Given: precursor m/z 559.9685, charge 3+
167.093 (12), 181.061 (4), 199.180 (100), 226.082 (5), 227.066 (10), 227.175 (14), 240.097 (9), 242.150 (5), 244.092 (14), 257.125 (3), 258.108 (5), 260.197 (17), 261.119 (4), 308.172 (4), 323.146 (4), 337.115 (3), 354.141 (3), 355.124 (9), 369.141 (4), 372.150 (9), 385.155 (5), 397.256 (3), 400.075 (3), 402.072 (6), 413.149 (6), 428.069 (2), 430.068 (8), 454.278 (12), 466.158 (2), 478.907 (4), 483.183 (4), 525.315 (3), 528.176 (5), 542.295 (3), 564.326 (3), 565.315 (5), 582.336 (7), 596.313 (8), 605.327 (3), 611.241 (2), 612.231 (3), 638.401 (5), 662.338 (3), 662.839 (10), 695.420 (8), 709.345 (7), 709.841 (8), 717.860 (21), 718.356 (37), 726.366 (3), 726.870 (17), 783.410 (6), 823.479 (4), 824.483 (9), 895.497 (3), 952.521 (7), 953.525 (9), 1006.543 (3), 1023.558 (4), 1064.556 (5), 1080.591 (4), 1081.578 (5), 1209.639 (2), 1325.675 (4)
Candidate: LIQDQQEQIQH(cam)LK (fair)
Observed mass: 1676.884 Da
Peak annotations:
y2: 260.197
y3: 454.278
y4: 582.336
y5: 695.420
y6: 823.479
y7: 952.521
y10(2+): 662.338
b2: 227.175
y4-H2O: 564.326
y4-NH3: 565.315
y9-NH3(2+): 596.313
b6-NH3: 709.345
a2: 199.180
QE-H2O internal: 240.097
IQ internal: 242.150
QD internal: 244.092
QQ internal: 257.125
QE internal: 258.108
H(cam)L internal: 308.172
QH(cam) internal: 323.146
QDQ internal: 372.150

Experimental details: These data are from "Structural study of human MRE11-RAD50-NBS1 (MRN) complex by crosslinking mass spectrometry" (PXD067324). Species sampled: Homo sapiens. Crosslinking mass spectrometry of purified recombinant human MRE11-RAD50-NBS1 (MRN) complex bound to DNA in the presence of ATM, to support cryo-EM structural models of DNA end sensing. One crosslinked gel sample was injected twice with two stepped collision energy settings. Conditions of this sample: material: purified recombinant MRN complex with ATM and DNA; strain: Expi293F (expression host); treatment: BS3 crosslinking with 80 bp dsDNA, ATP and ATM; extract: in-gel trypsin digest. Proteolytic enzyme: trypsin. The spectra were recorded on Orbitrap Exploris 480. Fragment m/z values are singly charged equivalents where a charge could be assigned, and as recorded otherwise.